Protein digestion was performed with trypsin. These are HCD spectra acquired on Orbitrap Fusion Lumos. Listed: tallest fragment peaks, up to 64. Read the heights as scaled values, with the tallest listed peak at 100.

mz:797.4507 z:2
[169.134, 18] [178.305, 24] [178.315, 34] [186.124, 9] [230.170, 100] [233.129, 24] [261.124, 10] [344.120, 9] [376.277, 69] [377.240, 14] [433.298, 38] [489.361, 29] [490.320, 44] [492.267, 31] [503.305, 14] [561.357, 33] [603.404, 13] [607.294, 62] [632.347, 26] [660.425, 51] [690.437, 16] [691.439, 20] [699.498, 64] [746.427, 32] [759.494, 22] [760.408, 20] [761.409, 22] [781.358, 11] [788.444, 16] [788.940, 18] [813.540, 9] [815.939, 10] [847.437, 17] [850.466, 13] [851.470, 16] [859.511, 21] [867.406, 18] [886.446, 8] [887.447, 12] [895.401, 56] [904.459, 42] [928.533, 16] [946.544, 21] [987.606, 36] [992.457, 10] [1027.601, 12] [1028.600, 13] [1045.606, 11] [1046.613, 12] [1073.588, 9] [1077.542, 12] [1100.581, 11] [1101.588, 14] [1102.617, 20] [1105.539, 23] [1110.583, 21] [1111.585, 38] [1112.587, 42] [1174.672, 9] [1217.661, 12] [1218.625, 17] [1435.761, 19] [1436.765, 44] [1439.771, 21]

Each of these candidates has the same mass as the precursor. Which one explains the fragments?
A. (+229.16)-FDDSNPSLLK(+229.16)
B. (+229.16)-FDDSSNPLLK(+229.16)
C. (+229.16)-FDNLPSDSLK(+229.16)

Result: B, (+229.16)-FDDSSNPLLK(+229.16). Matched b and y ion counts: 11 for A, 14 for B and 8 for C.

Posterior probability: 99%
Peaks accounted for: tag ion at 230.170, y1 at 376.277, b1 at 377.240, y2 at 489.361, b2 at 492.267, b3 at 607.294, y4 at 699.498, b5 at 781.358, prec-H2O^2+ at 788.444, prec-NH3^2+ at 788.940, y5 at 813.540, a6 at 867.406, b6 at 895.401, y7 at 987.606, b7 at 992.457, a8 at 1077.542, b8 at 1105.539, y9 at 1217.661, b9 at 1218.625
Likely also present: (+229.16)-ATTEQSGPVGGDNVDSNVLPYC(+57.02)SINK(+229.16) [z=4] - y2 at 490.320, b3 at 503.305, y3 at 603.404, b4 at 632.347, y4 at 690.437, b5 at 760.408, b6 at 847.437, y5 at 850.466, b7 at 904.459, b9 at 1100.581, y7 at 1110.583